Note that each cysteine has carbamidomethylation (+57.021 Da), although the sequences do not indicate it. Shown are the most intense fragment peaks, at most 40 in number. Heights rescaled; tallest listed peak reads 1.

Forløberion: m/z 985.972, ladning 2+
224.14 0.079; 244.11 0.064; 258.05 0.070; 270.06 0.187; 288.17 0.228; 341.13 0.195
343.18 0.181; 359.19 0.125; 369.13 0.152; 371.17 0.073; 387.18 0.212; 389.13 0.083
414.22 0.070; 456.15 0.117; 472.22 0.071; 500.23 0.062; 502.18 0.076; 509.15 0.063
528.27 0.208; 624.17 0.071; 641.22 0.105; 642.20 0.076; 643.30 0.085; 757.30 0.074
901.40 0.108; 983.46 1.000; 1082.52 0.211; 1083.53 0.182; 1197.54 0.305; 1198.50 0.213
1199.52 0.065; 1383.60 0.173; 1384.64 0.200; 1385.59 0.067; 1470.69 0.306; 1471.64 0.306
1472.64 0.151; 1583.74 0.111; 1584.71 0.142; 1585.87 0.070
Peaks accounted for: no assignments
Match: unidentified
Neutral mass: 1969.929 Da

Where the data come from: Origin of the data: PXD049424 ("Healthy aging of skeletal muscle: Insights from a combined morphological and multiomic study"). The sample was obtained from Homo sapiens. Conditions of this sample: material: skeletal muscle biopsy; clinical group: healthy (no neuromuscular disorder); extract: whole tissue protein lysate, tryptic digest. Proteolysis: trypsin. Spectra from Orbitrap Fusion Lumos, fragmentation method HCD. Low-resolution MS/MS; allow 0.5 m/z on fragment masses.